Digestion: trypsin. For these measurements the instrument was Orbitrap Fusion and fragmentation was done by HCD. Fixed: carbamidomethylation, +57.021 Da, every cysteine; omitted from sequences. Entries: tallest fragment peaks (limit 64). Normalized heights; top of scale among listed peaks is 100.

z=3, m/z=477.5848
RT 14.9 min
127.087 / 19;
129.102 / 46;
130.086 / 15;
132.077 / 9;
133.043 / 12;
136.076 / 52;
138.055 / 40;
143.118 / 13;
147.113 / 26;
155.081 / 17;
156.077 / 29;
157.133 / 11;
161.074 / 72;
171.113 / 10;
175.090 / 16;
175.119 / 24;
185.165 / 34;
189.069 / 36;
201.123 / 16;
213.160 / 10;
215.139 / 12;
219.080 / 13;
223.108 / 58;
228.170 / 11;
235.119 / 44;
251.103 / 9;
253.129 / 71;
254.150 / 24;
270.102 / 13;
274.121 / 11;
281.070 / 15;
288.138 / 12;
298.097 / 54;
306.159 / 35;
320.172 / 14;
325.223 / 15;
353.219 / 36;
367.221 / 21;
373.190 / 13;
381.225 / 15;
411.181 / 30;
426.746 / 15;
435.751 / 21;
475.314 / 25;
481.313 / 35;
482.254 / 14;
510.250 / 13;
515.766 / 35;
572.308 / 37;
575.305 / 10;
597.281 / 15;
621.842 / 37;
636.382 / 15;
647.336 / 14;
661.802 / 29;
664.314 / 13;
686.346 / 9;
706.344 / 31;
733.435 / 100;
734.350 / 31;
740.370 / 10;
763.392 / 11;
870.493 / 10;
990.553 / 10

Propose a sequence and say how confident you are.
GMVICHPGVVKPH
Est. probability: 99%

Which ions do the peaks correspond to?
y1 at 156.08, y2 at 253.13, y3 at 381.23, y6 at 636.38, y7 at 733.44, y7 2+ at 367.22, y8 at 870.49, y8 2+ at 435.75, y9 2+ at 515.77, y10 2+ at 572.31, y11 2+ at 621.84, b2 at 189.07, b3 at 288.14, y2-H2O at 235.12, a2 at 161.07, internal PGV at 254.15, internal VKP at 325.22, internal PGVV at 353.22, internal VIC at 373.19, internal ICH at 411.18, internal PGVVK at 481.31, internal VICH at 510.25, Imm-C(cam) at 133.04

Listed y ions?
y1, y2, y3, y6, y7, y8, y9, y10 and y11.